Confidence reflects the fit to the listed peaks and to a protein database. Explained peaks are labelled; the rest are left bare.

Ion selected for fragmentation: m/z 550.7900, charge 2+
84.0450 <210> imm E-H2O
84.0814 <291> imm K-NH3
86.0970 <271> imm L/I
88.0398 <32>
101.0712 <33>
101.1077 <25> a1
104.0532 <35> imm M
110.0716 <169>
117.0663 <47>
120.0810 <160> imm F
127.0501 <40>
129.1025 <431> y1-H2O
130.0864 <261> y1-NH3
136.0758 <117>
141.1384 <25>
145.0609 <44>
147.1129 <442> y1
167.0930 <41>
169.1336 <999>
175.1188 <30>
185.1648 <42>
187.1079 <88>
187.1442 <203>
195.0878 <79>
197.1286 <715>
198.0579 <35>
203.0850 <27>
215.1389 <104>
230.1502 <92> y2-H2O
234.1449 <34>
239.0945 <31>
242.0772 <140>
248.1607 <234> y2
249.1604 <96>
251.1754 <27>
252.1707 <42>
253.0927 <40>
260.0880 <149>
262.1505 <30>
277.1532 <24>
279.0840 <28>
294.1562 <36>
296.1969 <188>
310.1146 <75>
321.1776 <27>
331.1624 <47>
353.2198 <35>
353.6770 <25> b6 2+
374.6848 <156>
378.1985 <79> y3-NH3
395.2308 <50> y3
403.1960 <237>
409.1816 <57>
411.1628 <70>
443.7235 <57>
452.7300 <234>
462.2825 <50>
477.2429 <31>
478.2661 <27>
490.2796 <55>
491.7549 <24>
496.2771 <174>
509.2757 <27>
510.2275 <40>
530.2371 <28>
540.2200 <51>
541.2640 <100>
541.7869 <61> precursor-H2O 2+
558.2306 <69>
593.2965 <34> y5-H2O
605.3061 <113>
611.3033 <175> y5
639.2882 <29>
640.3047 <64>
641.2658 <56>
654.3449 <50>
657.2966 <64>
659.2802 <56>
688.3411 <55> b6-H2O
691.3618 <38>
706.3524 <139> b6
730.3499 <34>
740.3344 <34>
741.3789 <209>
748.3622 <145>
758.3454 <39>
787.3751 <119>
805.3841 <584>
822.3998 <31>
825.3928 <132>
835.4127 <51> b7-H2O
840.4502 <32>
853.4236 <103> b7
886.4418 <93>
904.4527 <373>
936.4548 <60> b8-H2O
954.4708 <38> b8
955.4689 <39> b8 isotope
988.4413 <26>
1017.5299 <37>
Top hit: KM[Oxidation]TLSEFTK, very likely
Chemical formula: C48H81N11O16S
Calculated monoisotopic mass: 1099.5583 Da
Error: +6.4 ppm
Intensity explained: 30%
Bond coverage: 4 of 8
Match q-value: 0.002

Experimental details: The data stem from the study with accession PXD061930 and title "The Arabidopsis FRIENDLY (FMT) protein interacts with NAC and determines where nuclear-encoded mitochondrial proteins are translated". The sample under study is from Arabidopsis thaliana. Conditions of this sample: material: seedlings; time: 8 days growth, 6 h biotin labelling; medium: liquid medium; extract: streptavidin-purified biotinylated proteins, on-bead trypsin digest. The digestion used trypsin. Source instrument: Q Exactive Plus.